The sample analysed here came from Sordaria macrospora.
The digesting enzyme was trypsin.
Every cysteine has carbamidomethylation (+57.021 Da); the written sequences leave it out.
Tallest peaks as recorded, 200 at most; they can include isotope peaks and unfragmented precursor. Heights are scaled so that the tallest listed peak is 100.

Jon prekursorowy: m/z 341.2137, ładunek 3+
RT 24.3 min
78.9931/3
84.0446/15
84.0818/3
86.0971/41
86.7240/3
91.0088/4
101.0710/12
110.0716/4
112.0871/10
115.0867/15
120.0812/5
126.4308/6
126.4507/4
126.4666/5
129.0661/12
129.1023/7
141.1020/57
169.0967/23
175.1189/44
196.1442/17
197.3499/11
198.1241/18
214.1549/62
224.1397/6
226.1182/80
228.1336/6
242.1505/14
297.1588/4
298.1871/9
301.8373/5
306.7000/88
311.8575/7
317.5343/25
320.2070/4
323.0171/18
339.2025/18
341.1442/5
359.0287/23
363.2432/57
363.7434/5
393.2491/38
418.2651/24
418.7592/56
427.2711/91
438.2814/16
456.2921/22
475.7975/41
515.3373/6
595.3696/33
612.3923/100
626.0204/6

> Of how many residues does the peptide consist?
The peptide is 9 residues long.

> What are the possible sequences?
1. APQIPALRR (99%)

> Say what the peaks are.
84.0446 Q-NH3 immonium | 86.0971 L/I immonium | 101.0710 Q immonium | 112.0871 R-NH3 immonium | 141.1020 a2 | 169.0967 b2 | 175.1189 y1 | 198.1241 internal PQ-CO | 214.1549 internal QI-CO | 226.1182 internal PQ | 242.1505 internal QI | 297.1588 b3 | 298.1871 y5-NH3²⁺ | 306.7000 y5²⁺ | 317.5343 y8³⁺ | 339.2025 internal PQI | 363.2432 y6²⁺ | 363.7434 y6²⁺ iso1 | 418.7592 y7-NH3²⁺ | 427.2711 y7²⁺ | 438.2814 internal PALR | 475.7975 y8²⁺ | 515.3373 y4 | 595.3696 y5-NH3 | 612.3923 y5